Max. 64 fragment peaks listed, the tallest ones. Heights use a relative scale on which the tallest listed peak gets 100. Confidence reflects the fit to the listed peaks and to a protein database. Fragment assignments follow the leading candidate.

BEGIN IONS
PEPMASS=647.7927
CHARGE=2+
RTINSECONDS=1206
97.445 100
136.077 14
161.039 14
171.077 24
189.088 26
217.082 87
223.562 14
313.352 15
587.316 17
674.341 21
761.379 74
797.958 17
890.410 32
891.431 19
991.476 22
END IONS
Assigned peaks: 189.088 a(2)+, 217.082 b(2)+, 587.316 y(6)+, 674.341 y(7)+, 761.379 y(8)+, 890.410 y(9)+, 991.476 y(10)+
Ranked matches:
  TDSTESSGAQSPK (99%)
Share of listed intensity explained: 56%
Stretches of unproven order: T1-D2, G8-K13

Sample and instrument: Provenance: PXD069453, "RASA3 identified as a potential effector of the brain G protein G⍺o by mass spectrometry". Source organism: Mus musculus. Sample conditions: material: whole brain lysate immunoprecipitate; treatment: control IgG IP; extract: gel plug in-gel tryptic digest. Protease for the digest: trypsin. Instrument: Q Exactive Plus (fragmentation by HCD).